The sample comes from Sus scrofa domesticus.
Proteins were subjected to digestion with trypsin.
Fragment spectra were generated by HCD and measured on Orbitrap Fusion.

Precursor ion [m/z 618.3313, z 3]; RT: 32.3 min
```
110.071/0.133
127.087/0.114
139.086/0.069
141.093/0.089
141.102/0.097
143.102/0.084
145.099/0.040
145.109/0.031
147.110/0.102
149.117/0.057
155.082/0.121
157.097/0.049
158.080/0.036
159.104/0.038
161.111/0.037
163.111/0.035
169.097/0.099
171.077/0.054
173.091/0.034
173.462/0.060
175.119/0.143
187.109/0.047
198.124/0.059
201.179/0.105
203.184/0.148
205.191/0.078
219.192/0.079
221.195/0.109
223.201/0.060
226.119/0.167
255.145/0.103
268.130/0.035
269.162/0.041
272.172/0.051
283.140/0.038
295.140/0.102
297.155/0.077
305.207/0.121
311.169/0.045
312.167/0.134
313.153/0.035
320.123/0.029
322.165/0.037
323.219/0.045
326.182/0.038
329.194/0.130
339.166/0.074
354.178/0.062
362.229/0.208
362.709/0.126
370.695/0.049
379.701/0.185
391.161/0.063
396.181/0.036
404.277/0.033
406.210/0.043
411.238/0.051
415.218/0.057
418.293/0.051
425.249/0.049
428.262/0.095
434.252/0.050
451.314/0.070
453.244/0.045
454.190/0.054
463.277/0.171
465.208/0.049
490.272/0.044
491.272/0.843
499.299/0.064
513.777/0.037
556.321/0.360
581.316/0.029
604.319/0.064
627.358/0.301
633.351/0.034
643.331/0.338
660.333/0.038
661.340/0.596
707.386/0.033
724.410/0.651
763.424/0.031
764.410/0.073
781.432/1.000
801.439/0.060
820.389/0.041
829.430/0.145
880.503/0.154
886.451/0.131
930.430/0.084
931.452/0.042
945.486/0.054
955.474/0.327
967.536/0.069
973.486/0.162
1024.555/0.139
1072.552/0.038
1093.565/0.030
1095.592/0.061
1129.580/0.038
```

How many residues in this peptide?
Residue count: 18.

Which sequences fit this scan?
[+304.2054]-GEP[+15.9949]GPAGSVGPAGAVGPR
Certainty: fairly high, 90%

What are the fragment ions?
781.432 = y9, 491.272 = b2, 724.410 = y8, 661.340 = b4, 556.321 = y6, 643.331 = b4-H2O, 955.474 = b8-H2O, 627.358 = y7, 226.119 = GPA internal, 973.486 = b8, 880.503 = y10, 829.430 = b6, 175.119 = y1, 1024.555 = y12, 312.167 = y3-NH3, 886.451 = b7, 329.194 = y3, 362.709 = y8^2, 155.082 = GP internal, 127.087 = GP-CO internal, 255.145 = y2-NH3, 169.097 = PA internal, 141.102 = PA-CO internal, 428.262 = y4, 297.155 = PAGA internal, 339.166 = P[+15.9949]GPA internal, 764.410 = y9-NH3, 967.536 = y11, 604.319 = b3, 499.299 = y5, 1095.592 = y13, 801.439 = a6, 171.077 = P[+15.9949]G internal, 411.238 = y4-NH3, 272.172 = y2, 157.097 = VG internal, 187.109 = SV internal, 453.244 = PAGAVG internal, 1072.552 = b9, 1129.580 = b10, 283.140 = GPAG internal, 268.130 = P[+15.9949]GP internal, 313.153 = PAGS internal, 633.351 = a4, 707.386 = y8-NH3

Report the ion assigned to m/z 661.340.
The peak at m/z 661.340 belongs to b4, i.e. the first 4 residues (GEPG), charge 1+.

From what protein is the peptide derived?
Alpha2 chain of type I collagen (COL1A2, A0A1S7J1Y9), residues 979 to 996.

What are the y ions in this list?
y1, y2, y3, y4, y5, y6, y7, y8, y9, y10, y11, y12 and y13.